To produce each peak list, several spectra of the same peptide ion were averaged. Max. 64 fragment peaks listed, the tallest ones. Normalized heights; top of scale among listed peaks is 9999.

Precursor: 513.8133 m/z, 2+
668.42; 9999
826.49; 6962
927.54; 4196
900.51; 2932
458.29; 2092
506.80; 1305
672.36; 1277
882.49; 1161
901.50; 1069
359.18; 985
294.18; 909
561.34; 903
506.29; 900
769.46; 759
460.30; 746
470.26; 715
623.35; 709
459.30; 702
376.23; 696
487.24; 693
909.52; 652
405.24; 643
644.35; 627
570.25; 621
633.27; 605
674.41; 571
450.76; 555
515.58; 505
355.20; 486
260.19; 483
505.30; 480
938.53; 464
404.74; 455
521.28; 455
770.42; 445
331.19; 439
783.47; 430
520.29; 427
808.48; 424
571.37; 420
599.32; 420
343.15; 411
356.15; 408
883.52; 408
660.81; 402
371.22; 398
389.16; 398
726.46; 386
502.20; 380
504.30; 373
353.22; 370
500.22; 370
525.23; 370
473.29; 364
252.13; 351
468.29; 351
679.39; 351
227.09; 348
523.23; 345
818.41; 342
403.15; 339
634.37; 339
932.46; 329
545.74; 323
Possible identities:
#1 VTGTPLPTIK (prob. 99%)
Calculated monoisotopic mass: 1025.6121 Da
Matched intensity: 52%
Peak annotations: 260.19 [y2], 458.29 [y4], 571.37 [y5], 668.42 [y6], 769.46 [y7], 826.49 [y8], 927.54 [y9], 359.18 [b4], 376.23 [y7-H2O 2+], 808.48 [y8-H2O], 404.74 [y8-H2O 2+], 405.24 [y8-NH3 2+], 909.52 [y9-H2O], 331.19 [a4], 505.30 [precursor-NH3 2+], 459.30 [y4 M+1]

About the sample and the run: The specimen is from Zea mays. Peptide fragmentation: CID.